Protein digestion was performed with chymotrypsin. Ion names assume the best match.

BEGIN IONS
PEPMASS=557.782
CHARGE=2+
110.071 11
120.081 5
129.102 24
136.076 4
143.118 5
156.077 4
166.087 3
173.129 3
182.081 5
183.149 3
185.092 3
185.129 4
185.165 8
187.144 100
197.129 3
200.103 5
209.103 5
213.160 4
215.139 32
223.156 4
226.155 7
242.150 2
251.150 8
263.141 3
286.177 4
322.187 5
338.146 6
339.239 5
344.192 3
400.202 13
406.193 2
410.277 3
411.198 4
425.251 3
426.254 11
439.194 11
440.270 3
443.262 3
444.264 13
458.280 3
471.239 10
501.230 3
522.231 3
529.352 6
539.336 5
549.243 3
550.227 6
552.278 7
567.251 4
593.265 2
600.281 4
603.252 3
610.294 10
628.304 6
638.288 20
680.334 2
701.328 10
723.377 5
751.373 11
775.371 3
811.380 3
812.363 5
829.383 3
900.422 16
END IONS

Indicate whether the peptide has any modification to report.
No, none to report.

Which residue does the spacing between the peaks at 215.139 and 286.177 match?
Peak-to-peak difference 71.038; matches alanine (A), residue mass 71.037.

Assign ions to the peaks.
110.071  imm(H)
185.129  int. LA
187.144  a2+
197.129  b2-H2O+
200.103  int. AQ
209.103  int. AH
215.139  b2+
223.156  int. HI-CO
251.150  int. HI
263.141  y2+
286.177  b3+
322.187  int. AHI
338.146  int. EAH
400.202  y3+
406.193  y7-H2O++
439.194  int. TEAH
471.239  y4+
600.281  y5+
701.328  y6+
811.380  y7-H2O+
812.363  y7-NH3+
829.383  y7+
900.422  y8+

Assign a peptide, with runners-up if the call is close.
- TLAQTEAHIM, 0.99

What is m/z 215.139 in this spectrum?
m/z 215.139 represents b2+, namely the first 2 residues (TL), charge 1+.

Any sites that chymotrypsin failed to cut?
Yes; the enzyme missed 1, after L2.

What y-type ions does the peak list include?
y2, y3, y4, y5, y6, y7 and y8.